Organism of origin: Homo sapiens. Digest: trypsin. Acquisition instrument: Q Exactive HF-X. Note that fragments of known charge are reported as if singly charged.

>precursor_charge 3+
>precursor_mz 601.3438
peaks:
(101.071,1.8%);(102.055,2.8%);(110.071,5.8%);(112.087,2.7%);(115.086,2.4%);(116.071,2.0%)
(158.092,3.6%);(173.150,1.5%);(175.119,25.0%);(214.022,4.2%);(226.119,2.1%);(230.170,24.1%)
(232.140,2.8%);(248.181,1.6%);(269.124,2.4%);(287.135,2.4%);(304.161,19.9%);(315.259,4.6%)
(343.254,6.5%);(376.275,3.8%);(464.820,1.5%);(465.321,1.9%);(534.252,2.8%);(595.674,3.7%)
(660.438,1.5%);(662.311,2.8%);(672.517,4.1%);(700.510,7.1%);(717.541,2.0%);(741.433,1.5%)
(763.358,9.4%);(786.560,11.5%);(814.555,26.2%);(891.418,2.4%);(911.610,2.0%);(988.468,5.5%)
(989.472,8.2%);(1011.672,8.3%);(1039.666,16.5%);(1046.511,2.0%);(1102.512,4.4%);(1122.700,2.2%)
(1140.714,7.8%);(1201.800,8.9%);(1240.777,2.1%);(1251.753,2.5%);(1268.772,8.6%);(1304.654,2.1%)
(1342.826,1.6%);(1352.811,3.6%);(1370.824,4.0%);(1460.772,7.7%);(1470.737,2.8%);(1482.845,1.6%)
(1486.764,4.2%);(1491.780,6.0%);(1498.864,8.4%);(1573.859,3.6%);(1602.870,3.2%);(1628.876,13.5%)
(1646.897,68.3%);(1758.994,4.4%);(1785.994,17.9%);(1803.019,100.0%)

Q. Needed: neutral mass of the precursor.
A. 1801.010 Da; that is (m/z − 1.00728) times 3.

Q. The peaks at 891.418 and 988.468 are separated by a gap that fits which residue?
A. Gap 97.050: proline (P), residue mass 97.053.

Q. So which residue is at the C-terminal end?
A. R, that is, arginine.

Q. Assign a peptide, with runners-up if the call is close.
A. [TMT6plex]-LK[TMT6plex]NPQTQTEER
Reliability: confident

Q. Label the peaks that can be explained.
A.
| m/z | ion |
|---|---|
| 101.071 | imm. Q |
| 102.055 | imm. E |
| 112.087 | imm. R-NH3 |
| 158.092 | y1-NH3 |
| 175.119 | y1 |
| 230.170 | intact tag |
| 287.135 | y2-NH3 |
| 304.161 | y2 |
| 315.259 | a1 |
| 343.254 | b1 |
| 534.252 | y4 |
| 595.674 | p-NH3+++ |
| 662.311 | y5 |
| 672.517 | a2 |
| 700.510 | b2 |
| 763.358 | y6 |
| 786.560 | a3 |
| 814.555 | b3 |
| 891.418 | y7 |
| 911.610 | b4 |
| 988.468 | y8 |
| 1011.672 | a5 |
| 1039.666 | b5 |
| 1102.512 | y9 |
| 1122.700 | b6-H2O |
| 1140.714 | b6 |
| 1240.777 | a7 |
| 1251.753 | b7-NH3 |
| 1268.772 | b7 |
| 1498.864 | b9 |